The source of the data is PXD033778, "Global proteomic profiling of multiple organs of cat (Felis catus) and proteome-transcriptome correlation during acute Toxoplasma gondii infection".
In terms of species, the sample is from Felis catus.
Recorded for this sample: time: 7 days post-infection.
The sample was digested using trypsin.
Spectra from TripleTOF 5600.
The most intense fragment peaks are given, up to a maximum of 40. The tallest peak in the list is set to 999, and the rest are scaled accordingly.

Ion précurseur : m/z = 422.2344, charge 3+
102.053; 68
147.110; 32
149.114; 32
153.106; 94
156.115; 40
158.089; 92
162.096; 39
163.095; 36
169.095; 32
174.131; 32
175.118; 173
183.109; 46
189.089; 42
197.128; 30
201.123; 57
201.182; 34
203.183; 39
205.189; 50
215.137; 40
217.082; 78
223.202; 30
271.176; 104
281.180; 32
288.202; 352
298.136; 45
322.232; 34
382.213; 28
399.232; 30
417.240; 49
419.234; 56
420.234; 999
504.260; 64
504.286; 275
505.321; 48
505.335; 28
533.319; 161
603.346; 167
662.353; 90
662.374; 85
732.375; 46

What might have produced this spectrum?
[+304.2054]-DLEVSEIR
Match confidence: 0.99
Also possible: none

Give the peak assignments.
102.053 (imm(E)); 175.118 (y(1)); 217.082 (internal SE); 271.176 (y(2)-NH3); 288.202 (y(2)); 399.232 (y(3)-H2O); 417.240 (y(3)); 420.234 (b(1)); 504.286 (y(4)); 505.335 (a(2)); 533.319 (b(2)); 603.346 (y(5)); 662.374 (b(3)); 732.375 (y(6))

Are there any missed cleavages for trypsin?
Missed sites: 0.